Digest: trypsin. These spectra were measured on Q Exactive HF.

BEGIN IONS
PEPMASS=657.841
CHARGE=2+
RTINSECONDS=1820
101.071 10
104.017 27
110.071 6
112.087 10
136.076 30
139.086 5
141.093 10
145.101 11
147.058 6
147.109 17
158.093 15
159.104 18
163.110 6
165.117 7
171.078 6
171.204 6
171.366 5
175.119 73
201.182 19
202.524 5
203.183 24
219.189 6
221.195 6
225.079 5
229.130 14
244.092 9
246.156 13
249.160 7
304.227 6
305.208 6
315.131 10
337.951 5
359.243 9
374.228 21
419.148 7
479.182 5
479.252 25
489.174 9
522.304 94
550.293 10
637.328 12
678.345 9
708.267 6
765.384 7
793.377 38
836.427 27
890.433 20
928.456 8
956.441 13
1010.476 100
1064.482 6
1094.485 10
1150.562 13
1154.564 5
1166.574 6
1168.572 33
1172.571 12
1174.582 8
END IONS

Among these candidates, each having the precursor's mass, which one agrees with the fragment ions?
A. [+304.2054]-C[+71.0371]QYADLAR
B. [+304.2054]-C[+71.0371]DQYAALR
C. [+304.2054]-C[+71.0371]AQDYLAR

Pick C, [+304.2054]-C[+71.0371]AQDYLAR. Matched b and y ions per candidate: 6 for A, 5 for B and 12 for C.

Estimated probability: 90%
Assigned peaks: 175.119 y1+, 246.156 y2+, 359.243 y3+, 522.304 y4+, 637.328 y5+, 765.384 y6+, 836.427 y7+, 479.252 b1+, 550.293 b2+, 678.345 b3+, 793.377 b4+, 956.441 b5+, 158.093 y1-NH3+, 229.130 y2-NH3+, 244.092 internal-QD, 315.131 internal-AQD, 101.071 Q immonium, 112.087 R-NH3 immonium, 136.076 Y immonium